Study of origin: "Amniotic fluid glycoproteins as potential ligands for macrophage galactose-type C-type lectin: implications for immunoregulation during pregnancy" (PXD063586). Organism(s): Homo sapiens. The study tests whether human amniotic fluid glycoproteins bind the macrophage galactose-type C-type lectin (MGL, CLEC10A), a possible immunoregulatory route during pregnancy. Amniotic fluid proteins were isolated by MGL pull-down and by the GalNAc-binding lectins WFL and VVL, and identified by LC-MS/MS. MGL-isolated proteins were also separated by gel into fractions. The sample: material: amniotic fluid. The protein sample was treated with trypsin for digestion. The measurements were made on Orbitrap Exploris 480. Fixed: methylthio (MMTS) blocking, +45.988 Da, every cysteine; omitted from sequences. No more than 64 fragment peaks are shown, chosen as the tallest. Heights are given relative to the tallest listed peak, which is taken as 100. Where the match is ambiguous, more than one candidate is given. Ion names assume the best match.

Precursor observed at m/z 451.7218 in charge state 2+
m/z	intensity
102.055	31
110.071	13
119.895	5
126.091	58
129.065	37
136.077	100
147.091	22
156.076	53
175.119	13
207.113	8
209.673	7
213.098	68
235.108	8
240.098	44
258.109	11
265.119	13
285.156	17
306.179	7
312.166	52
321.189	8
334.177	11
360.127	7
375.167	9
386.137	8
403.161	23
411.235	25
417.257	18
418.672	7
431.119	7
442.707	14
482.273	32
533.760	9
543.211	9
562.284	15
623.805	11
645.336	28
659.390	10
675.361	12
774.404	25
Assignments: 136.08 -> imm Y, 213.10 -> y2, 156.08 -> y1, 312.17 -> y3, 240.10 -> b2-H2O, 482.27 -> y5, 102.06 -> a1, 645.34 -> y6, 411.24 -> y4, 403.16 -> b3-H2O, 110.07 -> imm H, 258.11 -> b2, 334.18 -> int YAV, 235.11 -> int YA, 207.11 -> int YA-CO
Best candidate: EQYAVVGH
Est. probability: 99%
Other possibilities: -
Formula: C40H59N11O13
Calculated monoisotopic mass: 901.4294 Da
Error: -0.4 ppm
Backbone bonds with an ion: 6 of 7
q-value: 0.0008
Protein: Attractin (ATRN, O75882)
Location: 440-447
Taxon: Homo sapiens
Termini: one end was not made by the enzyme